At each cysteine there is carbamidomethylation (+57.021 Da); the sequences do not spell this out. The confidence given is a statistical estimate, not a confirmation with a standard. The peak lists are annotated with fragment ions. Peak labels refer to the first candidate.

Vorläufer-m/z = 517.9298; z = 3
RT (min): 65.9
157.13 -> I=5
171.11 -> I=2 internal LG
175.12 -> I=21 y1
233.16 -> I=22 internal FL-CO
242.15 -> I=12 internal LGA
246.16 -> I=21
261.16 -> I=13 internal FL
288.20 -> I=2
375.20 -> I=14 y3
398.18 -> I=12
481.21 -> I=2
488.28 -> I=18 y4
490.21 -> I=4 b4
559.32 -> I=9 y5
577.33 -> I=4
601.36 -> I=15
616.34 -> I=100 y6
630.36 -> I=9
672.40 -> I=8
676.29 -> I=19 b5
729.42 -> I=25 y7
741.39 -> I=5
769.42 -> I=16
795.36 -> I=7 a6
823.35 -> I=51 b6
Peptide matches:
  M(+15.99)ARDWFLGALAER - 0.98
Modified residues: oxidation on M1 | Elemental formula: C69H106N20O19S | Theoretical neutral mass: 1550.7664 Da | Precursor mass error: +0.8 ppm | Explained intensity: 76% | Cleavages seen: 8 of 12 | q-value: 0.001

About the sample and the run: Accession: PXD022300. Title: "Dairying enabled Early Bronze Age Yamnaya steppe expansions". Experimental condition: organism: Homo sapiens; material: dental calculus (ancient). The proteins underwent trypsin digestion. Tandem mass spectra were obtained on Q Exactive HF.